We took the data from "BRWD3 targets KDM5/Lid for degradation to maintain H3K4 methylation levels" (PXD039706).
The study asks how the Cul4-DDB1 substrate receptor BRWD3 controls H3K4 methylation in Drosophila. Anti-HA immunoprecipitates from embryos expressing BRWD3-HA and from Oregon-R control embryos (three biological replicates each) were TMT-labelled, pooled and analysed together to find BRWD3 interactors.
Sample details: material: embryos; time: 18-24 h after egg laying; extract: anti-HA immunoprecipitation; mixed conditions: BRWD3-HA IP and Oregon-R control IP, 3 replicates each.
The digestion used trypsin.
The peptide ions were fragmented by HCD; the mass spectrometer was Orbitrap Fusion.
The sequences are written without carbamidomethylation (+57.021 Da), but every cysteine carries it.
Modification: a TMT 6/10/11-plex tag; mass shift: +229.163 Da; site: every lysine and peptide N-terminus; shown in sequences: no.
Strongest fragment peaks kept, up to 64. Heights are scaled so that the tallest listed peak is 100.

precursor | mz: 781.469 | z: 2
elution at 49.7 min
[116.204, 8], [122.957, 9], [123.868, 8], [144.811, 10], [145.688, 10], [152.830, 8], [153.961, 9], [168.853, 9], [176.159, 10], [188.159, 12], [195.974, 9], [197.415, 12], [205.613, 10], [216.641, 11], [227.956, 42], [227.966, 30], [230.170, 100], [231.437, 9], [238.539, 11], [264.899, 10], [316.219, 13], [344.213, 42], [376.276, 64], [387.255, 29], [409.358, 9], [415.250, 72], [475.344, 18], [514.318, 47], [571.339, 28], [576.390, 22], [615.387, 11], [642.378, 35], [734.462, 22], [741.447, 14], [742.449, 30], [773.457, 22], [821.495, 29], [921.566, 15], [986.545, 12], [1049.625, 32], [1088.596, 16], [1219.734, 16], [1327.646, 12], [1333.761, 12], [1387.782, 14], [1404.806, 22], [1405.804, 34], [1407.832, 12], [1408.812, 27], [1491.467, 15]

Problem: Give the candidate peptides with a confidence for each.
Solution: NAVGAVSSATVK (0.99)

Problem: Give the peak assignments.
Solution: 230.170 [tag ion]; 316.219 [a1]; 344.213 [b1]; 376.276 [y1]; 387.255 [a2]; 415.250 [b2]; 475.344 [y2]; 514.318 [b3]; 571.339 [b4]; 576.390 [y3]; 642.378 [b5]; 734.462 [y5]; 741.447 [b6]; 821.495 [y6]; 986.545 [b9]

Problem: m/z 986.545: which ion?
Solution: You are looking at b9 at m/z 986.545, which corresponds to the first 9 residues (NAVGAVSSA), charge 1+.

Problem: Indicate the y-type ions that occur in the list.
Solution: y1, y2, y3, y5 and y6.